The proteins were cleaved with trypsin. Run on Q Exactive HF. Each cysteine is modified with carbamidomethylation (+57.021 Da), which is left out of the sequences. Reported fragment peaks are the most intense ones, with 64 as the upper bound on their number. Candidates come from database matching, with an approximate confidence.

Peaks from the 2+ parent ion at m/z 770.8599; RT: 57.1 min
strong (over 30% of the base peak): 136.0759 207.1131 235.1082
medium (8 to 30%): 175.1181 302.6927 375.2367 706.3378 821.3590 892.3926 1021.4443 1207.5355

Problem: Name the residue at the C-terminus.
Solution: It is arginine (R).

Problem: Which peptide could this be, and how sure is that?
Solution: AYVSVEADESDSLR
Conf.: 99%
Alternatives: none in contention

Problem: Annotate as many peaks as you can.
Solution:
  175.12 y1
  375.24 y3
  706.34 y6
  821.36 y7
  892.39 y8
  1021.44 y9
  1207.54 y11
  235.11 b2
  207.11 a2
  136.08 imm. Y

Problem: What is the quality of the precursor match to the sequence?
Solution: A theoretical m/z of 770.8599 puts the error at 0.0 ppm.

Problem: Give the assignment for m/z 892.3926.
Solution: It is y8 at m/z 892.3926: the last 8 residues (ADESDSLR), charge 1+.